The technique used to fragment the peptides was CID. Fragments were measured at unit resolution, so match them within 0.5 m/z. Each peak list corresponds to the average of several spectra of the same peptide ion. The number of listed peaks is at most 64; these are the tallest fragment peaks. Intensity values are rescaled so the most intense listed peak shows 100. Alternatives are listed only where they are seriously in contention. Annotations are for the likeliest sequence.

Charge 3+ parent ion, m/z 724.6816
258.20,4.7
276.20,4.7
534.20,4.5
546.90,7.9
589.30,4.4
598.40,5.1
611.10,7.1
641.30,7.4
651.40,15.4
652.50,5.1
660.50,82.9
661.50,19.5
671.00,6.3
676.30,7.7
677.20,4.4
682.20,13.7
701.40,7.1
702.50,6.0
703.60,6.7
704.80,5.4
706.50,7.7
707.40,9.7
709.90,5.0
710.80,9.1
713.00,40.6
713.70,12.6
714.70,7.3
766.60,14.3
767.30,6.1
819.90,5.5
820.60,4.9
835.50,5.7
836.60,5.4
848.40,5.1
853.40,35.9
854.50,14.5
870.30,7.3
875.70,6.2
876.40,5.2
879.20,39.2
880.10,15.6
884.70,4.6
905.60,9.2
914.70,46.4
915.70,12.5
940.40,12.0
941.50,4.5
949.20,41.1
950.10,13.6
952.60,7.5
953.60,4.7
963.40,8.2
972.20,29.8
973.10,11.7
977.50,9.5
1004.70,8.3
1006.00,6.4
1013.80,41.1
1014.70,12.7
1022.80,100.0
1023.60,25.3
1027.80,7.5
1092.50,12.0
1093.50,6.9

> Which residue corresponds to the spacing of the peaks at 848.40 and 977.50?
It works out to 129.10, which fits glutamate (E) (residue mass 129.04).

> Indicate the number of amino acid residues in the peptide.
Residue count: 19.

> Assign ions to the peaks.
mz,ion
276.20,y2+ +EK
534.20,y4+ +EE
848.40,y7+ +EGK
977.50,y8+ +E
1092.50,y9+ +D
546.90,y9++
611.10,y10++ +K
660.50,y11++ +V
766.60,y13++ +PD
879.20,y15++ +PQ
914.70,y16++ +A
972.20,y17++ +D
1022.80,y18++ +T
682.20,y18+++
641.30,b6+
853.40,b8+ +PD
952.60,b9+ +V
598.40,b11++ +KD
819.90,b15++
884.70,b16++ +E
949.20,b17++ +E
1013.80,b18++ +E
258.20,y2-H2O+
701.40,y6-H2O+
651.40,y11-H2O++
905.60,y16-H2O++
835.50,b8-H2O+
1004.70,b18-H2O++
940.40,b17-H2O++ or b17-NH3++
854.50,b8+ isotope
953.60,b9+ isotope
1093.50,y9+ isotope

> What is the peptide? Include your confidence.
KTDAPQPDVKDEEGKEEEK
Certainty: very strong, 99%

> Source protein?
Calnexin (Canx, P35565), residues 517 to 535.

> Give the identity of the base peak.
The peak at m/z 1022.80 is the ion y18++, which here means the last 18 residues (TDAPQPDVKDEEGKEEEK), charge 2+.

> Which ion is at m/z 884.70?
m/z: 884.70 | Ion: b16++ | Description: the first 16 residues (KTDAPQPDVKDEEGKE), charge 2+